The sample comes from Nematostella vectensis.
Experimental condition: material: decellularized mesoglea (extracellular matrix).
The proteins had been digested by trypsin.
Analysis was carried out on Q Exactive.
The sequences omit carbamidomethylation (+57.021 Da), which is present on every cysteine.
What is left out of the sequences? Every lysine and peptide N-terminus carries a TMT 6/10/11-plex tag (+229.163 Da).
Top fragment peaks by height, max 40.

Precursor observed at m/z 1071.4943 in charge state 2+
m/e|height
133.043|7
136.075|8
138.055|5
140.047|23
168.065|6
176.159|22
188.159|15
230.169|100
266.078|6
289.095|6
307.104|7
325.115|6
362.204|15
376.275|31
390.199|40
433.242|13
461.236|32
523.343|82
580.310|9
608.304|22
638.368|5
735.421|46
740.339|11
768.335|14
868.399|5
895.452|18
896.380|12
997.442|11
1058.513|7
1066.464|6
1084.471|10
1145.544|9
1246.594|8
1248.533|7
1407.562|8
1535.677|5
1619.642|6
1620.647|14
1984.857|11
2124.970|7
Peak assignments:
mz,ion
376.275,y1 +K
523.343,y2 +F
638.368,y3 +D
735.421,y4 +P
895.452,y5 +C
1058.513,y6 +Y
1145.544,y7 +S
1246.594,y8 +T
390.199,b1 +C
461.236,b2 +A
608.304,b3 +F
768.335,b4 +C
997.442,b6 +QT
1084.471,b7 +S
1407.562,b9 +YC
1619.642,b11 +PD
1066.464,b7-H2O
362.204,a1
433.242,a2
580.310,a3
740.339,a4
289.095,CQ internal
133.043,immonium C(cam)
136.075,immonium Y
230.169,cleaved tag
Candidate: CAFCQTSYCPDFK
Assignment confidence: 99%
Modifications: only the fixed ones
Molecular formula: C88[13C]8H142N20[15N]2O27S3
Error: -2.1 ppm
Intensity explained: 78%
Cleavages seen: 12 of 12
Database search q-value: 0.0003
Protein's organism: Nematostella vectensis
Residues whose order the peaks leave open: none